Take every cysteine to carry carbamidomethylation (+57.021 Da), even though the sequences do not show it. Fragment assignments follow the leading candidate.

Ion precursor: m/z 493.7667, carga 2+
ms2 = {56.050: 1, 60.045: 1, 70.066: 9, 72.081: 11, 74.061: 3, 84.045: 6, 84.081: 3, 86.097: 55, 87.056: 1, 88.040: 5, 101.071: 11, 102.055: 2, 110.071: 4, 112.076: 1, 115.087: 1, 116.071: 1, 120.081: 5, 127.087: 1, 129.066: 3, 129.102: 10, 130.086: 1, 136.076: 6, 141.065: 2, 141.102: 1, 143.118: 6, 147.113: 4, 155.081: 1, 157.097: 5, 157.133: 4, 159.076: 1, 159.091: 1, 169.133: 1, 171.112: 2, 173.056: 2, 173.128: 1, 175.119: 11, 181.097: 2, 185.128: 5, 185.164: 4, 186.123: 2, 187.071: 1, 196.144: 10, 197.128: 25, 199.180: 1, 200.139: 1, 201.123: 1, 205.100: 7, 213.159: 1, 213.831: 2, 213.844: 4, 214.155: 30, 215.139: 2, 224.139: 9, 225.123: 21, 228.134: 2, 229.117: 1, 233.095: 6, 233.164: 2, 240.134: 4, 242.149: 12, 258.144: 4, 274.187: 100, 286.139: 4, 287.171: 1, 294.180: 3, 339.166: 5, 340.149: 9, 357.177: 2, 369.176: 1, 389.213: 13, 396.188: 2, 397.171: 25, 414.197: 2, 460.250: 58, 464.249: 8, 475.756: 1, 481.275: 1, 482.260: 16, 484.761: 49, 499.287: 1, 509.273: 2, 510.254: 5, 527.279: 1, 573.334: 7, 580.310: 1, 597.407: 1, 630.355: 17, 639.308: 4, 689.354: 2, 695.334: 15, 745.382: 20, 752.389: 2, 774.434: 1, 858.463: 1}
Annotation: y1+ +R at 175.119 | y2+ +V at 274.187 | y3+ +D at 389.213 | y4+ +A at 460.250 | y5+ +I at 573.334 | y5++ at 287.171 | y6+ +G at 630.355 | y7+ +D at 745.382 | y8+ +L at 858.463 | b2+ +QL at 242.149 | b3+ +D at 357.177 | b4+ +G at 414.197 | b5+ +I at 527.279 | b2-H2O+ at 224.139 | b2-NH3+ at 225.123 | b3-H2O+ at 339.166 | b3-NH3+ at 340.149 | b4-H2O+ at 396.188 | b4-NH3+ at 397.171 | b5-H2O+ at 509.273 | b5-NH3+ at 510.254 | b6-H2O+ at 580.310 | b7-H2O+ at 695.334 | a1+ at 101.071 | a2+ at 214.155 | a5+ at 499.287 | precursor-H2O++ at 484.761 | int(GI-CO) at 143.118 | int(IA-CO) at 157.133 | int(AD-CO) at 159.076 | int(GI) at 171.112 | int(DG) at 173.056 | int(IA) at 185.128 | int(AD) at 187.071 | int(LD-CO) at 201.123 | int(LD) at 229.117 | int(LDG) at 286.139 | Imm-V at 72.081 | Imm-Q-NH3 at 84.045 | Imm-L/I at 86.097 | Imm-D at 88.040
Peptide candidates: {"QLDGIADVR": 0.99}
PTMs: none
Bonds covered: 8 of 8
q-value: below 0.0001
Protein: Indigoidine synthase A family protein (CNAG_05600, J9VXP0)
Location: 108-116

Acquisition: Source species: Cryptococcus neoformans VNI. Experimental condition: strain: clinical isolate 2807 (VNI); material: cytoplasmic protein extract of yeast cells; medium: minimal medium. Proteins were cut into peptides with trypsin. MS instrument: Q Exactive HF.